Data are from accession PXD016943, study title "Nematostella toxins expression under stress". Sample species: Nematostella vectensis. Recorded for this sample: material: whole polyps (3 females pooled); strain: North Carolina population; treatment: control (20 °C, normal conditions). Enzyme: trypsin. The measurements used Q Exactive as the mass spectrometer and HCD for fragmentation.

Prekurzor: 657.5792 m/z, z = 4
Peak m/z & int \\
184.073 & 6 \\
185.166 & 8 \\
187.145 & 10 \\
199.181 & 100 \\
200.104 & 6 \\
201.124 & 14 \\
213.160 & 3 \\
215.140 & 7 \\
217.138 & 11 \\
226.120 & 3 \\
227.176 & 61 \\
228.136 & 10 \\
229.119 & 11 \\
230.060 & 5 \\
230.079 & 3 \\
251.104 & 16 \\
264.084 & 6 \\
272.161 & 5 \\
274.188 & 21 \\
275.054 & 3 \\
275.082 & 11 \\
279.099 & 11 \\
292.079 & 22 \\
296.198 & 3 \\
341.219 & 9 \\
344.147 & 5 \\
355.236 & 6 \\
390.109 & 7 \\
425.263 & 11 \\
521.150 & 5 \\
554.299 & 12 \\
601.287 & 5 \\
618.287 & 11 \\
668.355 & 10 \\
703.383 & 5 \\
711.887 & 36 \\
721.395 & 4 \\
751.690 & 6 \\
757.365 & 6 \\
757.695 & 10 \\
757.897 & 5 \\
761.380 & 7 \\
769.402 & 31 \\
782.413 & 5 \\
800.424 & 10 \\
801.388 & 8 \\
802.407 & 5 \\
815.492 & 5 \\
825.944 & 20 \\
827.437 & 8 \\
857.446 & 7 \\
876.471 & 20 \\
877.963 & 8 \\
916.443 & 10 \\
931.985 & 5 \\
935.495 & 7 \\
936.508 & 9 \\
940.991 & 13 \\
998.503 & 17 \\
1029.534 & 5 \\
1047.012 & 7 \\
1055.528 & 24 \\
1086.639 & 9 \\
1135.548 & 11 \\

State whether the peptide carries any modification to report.
Yes. To report: carbamidomethylation on C4.

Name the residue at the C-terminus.
It is arginine (R).

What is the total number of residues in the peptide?
21 residues in total.

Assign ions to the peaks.
TL-CO internal at 187.145 | a2+ at 199.181 | LD-CO internal at 201.124 | TL internal at 215.140 | b2+ at 227.176 | LN internal at 228.136 | LD internal at 229.119 | ND internal at 230.079 | MC[Carbamidomethyl]-CO internal at 264.084 | C[Carbamidomethyl]N internal at 275.082 | MC[Carbamidomethyl] internal at 292.079 | C[Carbamidomethyl]ND internal at 390.109 | y3+ at 425.263 | MC[Carbamidomethyl]ND internal at 521.150 | y5+ at 668.355 | y11-NH3++ at 703.383 | y11++ at 711.887 | y18+++ at 757.365 | y18+++ isotope at 757.695 | y12++ at 769.402 | y13++ at 825.944 | y14++ at 876.471 | y15-H2O++ at 931.985 | y15++ at 940.991 | y16++ at 998.503 | y17-NH3++ at 1047.012 | y17++ at 1055.528 | y18++ at 1135.548

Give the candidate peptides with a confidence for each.
1. LLMC[Carbamidomethyl]NDETLDGIREWLNEHLR (confidence 0.99)

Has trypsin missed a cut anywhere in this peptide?
1 missed: after R13.

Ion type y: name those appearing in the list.
y3, y5, y11, y12, y13, y14, y15, y16, y17 and y18.